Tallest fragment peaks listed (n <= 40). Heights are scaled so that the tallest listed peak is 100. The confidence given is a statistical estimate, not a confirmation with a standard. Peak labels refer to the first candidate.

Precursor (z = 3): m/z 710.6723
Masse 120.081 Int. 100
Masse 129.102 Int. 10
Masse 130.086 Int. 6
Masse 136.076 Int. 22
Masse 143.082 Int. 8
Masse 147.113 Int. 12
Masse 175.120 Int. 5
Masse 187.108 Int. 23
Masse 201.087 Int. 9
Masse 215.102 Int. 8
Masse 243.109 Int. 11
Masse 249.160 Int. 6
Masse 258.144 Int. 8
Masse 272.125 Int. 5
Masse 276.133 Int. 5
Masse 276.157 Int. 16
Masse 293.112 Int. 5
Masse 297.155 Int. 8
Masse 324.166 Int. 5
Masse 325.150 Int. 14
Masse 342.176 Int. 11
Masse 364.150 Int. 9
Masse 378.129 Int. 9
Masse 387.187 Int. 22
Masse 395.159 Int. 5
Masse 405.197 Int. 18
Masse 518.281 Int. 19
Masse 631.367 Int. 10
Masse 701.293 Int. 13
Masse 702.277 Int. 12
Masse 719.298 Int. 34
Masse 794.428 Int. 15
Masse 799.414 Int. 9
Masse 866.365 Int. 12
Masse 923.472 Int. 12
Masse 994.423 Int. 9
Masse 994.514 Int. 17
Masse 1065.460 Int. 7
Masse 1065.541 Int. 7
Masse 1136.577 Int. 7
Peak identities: y1 +K (147.113); y2 +E (276.157); y3 +E (405.197); y4 +I (518.281); y5 +L (631.367); y6 +Y (794.428); y7 +E (923.472); y8 +A (994.514); y9 +A (1065.541); y10 +A (1136.577); b2 +QN (243.109); b3 +V (342.176); b6 +FDD (719.298); b7 +F (866.365); b8 +Q (994.423); b9 +A (1065.460); y1-H2O (129.102); y1-NH3 (130.086); y2-H2O (258.144); y3-H2O (387.187); b3-H2O (324.166); b3-NH3 (325.150); b6-H2O (701.293); b6-NH3 (702.277); internal AA (143.082); internal AE (201.087); internal AAE (272.125); internal FQ (276.133); internal EY (293.112); internal AEY (364.150); internal FDD (378.129); imm(F) (120.081); imm(Y) (136.076)
Top hit: QNVFDDFQAAAEYLIEEK
Match confidence: near certain
Competing matches: none close
Modifications: none; Intensity explained: 88%; Cleavages seen: 14 of 17; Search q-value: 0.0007

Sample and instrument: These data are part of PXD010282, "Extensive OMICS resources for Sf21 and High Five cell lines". Species listed for the study: Spodoptera frugiperda and Trichoplusia ni. The sample: strain: Sf21; material: cells; extract: tryptic peptides, high pH reversed-phase prefractionated; method: MaxQuant Andromeda peak list, HCD FTMS. For digestion, trypsin was used. The software merged each recognised isotope cluster into one peak at charge 1.